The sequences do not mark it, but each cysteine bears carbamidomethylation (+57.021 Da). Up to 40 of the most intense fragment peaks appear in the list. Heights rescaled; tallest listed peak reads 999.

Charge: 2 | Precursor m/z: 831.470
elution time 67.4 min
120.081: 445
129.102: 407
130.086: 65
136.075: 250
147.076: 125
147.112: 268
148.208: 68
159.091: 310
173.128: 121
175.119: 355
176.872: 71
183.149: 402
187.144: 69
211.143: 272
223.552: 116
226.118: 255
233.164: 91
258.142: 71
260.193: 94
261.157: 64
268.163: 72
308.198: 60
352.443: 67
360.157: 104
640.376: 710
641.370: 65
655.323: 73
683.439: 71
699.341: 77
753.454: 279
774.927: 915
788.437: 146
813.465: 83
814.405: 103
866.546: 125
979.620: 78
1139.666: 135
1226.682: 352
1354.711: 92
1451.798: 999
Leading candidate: LPPQSCLLLPATPVR, 0.99
Elemental formula: C75H128N20O20S | Calculated monoisotopic mass: 1660.9334 Da | Protein match: Small subunit processome component 20 homolog (Utp20, Q5XG71) | Residues: 2053-2067 | Species: Mus musculus | Neutral mass: 1660.925 Da | Stretches of unproven order: P10-V14
Peak labels: y1+ (175.119); y6+ (640.376); y7+ (753.454); y8+ (866.546); y9+ (979.620); y10+ (1139.666); y11+ (1226.682); y13+ (1451.798); y14++ (774.927); b2+ (211.143); b3+ (308.198); a2+ (183.149); internal-PQ (226.118)

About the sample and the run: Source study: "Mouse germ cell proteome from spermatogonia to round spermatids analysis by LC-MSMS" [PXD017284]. organism=Mus musculus. The enzyme used for digestion was trypsin. Note that the data were acquired on Q Exactive HF with HCD fragmentation.